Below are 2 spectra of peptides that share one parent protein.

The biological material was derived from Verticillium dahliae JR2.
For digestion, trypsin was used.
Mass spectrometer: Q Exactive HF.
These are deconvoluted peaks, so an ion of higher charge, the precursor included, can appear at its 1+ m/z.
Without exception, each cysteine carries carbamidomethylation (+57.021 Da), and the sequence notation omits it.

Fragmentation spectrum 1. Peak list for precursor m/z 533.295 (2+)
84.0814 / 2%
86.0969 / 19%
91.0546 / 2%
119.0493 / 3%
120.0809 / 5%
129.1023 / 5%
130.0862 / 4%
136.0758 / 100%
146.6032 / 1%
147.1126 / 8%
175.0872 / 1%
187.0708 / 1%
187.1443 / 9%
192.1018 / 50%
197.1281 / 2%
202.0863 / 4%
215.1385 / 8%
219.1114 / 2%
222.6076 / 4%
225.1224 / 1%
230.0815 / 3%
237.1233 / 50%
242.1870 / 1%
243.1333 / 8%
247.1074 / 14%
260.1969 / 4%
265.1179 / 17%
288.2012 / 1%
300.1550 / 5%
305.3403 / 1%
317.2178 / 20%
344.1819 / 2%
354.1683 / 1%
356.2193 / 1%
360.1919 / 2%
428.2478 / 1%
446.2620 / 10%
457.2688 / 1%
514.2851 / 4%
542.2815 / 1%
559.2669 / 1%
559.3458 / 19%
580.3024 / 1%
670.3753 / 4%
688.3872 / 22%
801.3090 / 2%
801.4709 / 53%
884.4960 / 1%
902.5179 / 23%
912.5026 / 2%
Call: YTLELEGLK (prob. 0.99)
Peak assignments:
- imm. K-NH3, 84.0814
- imm. L/I, 86.0969
- y1-H2O, 129.1023
- y1-NH3, 130.0862
- imm. Y, 136.0758
- y1, 147.1126
- EG internal, 187.0708
- TL-CO internal, 187.1443
- TL-H2O internal, 197.1281
- TL internal, 215.1385
- LE-H2O internal, 225.1224
- a2, 237.1233
- y2-H2O, 242.1870
- LE internal, 243.1333
- b2-H2O, 247.1074
- y2, 260.1969
- b2, 265.1179
- LEG internal, 300.1550
- y3, 317.2178
- TLE internal, 344.1819
- LEL internal, 356.2193
- b3-H2O, 360.1919
- y4-H2O, 428.2478
- y4, 446.2620
- TLEL internal, 457.2688
- y5, 559.3458
- y6-H2O, 670.3753
- y6, 688.3872
- y7, 801.4709
- y8, 902.5179

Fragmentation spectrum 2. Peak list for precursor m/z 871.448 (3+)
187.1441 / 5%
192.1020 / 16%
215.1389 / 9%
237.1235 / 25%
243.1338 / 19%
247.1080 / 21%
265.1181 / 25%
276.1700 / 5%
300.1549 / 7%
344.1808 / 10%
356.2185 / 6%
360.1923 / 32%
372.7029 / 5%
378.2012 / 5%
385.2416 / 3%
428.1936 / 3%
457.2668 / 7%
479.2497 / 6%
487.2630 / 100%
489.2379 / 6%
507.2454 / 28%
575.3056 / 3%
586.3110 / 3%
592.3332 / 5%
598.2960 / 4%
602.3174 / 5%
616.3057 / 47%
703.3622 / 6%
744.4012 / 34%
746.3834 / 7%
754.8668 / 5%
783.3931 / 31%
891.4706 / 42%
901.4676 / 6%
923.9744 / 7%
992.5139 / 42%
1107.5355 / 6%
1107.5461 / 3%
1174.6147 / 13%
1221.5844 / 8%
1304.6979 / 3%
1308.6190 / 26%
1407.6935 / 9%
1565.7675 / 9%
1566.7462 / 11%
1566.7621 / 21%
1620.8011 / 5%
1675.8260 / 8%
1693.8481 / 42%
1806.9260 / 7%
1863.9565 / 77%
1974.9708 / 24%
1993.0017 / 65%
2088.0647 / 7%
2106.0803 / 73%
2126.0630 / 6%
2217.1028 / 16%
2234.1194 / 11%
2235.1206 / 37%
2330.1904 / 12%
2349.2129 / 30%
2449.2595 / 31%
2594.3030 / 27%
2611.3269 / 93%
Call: YTLELEGLKGTVSNDTFKEPSQR (prob. 0.99)
Peak assignments:
- TL-CO internal, 187.1441
- TL internal, 215.1389
- a2, 237.1235
- LE internal, 243.1338
- b2-H2O, 247.1080
- b2, 265.1181
- FK internal, 276.1700
- LEG internal, 300.1549
- TLE internal, 344.1808
- LEL internal, 356.2185
- b3-H2O, 360.1923
- y6 2+, 372.7029
- b3, 378.2012
- TLEL internal, 457.2668
- a4, 479.2497
- y4, 487.2630
- b4-H2O, 489.2379
- b4, 507.2454
- y5-H2O, 598.2960
- b5-H2O, 602.3174
- y5, 616.3057
- y6, 744.4012
- y13 2+, 754.8668
- y7, 891.4706
- b8-H2O, 901.4676
- y17-NH3 2+, 923.9744
- y8, 992.5139
- y9, 1107.5461
- y21 2+, 1174.6147
- y10, 1221.5844
- b12, 1304.6979
- y11, 1308.6190
- y12, 1407.6935
- y14, 1565.7675
- b15, 1620.8011
- y15-H2O, 1675.8260
- y15, 1693.8481
- y16, 1806.9260
- y17, 1863.9565
- y18-H2O, 1974.9708
- y18, 1993.0017
- y19-H2O, 2088.0647
- y19, 2106.0803
- b19, 2126.0630
- y20-H2O, 2217.1028
- y20, 2235.1206
- y21-H2O, 2330.1904
- y22, 2449.2595

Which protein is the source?
60S ribosomal protein L27 (BJF96_g5048, A0A2J8EWI2).

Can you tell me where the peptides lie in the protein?
YTLELEGLK (84-92), YTLELEGLKGTVSNDTFKEPSQR (84-106).

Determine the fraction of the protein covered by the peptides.
23/135 residues (17%).